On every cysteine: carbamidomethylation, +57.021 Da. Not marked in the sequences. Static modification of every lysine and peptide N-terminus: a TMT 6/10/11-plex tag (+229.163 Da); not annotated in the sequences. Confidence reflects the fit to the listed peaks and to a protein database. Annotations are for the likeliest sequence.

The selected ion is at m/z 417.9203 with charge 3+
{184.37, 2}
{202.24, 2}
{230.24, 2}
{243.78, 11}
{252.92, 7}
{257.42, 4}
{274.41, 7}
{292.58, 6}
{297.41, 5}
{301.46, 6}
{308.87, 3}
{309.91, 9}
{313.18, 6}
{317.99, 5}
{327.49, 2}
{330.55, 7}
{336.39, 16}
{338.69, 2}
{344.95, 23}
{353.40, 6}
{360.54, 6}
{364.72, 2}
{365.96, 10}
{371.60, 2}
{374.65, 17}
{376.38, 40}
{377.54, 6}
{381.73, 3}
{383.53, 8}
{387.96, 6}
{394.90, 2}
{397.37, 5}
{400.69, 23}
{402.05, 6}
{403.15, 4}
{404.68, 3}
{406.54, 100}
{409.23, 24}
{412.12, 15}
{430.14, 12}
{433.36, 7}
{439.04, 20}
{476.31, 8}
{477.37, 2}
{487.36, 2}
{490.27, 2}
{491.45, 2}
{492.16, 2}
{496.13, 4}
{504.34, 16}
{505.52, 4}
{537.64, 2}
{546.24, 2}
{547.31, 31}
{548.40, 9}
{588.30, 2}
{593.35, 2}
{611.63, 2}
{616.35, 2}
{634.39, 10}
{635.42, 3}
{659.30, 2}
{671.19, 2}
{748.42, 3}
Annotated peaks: 376.38 y1, 504.34 y2, 309.91 y3^2, 353.40 y4^2, 476.31 b2, 547.31 b3, 634.39 b4, 748.42 b5, 374.65 b5^2, 439.04 b6^2, 616.35 b4-H2O, 365.96 b5-H2O^2, 412.12 precursor-H2O^3, 377.54 y1 M+1, 477.37 b2 M+1, 505.52 y2 M+1, 548.40 b3 M+1, 635.42 b4 M+1
Ranking:
#1 FVASNQK | 0.99
Mods: only the fixed ones
Explained intensity: 37%
Bonds covered: 5 of 6
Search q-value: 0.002
Protein: Leukocyte surface antigen CD47 (CD47, Q08722)
Species: Homo sapiens
Precursor neutral mass: 1250.739 Da

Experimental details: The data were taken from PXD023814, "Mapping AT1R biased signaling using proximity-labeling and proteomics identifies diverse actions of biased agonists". Sampled organism(s): Homo sapiens. Recorded for this sample: material: cells (streptavidin-enriched proximity-labeled proteins); genotype: doxycycline-inducible AT1R-APEX overexpression; extract: biotin-streptavidin enrichment; method: TMT multiplexed labeling, Orbitrap. The digestion used trypsin. For these spectra the fragmentation method was CID. Fragments were measured at unit resolution, so match them within 0.5 m/z.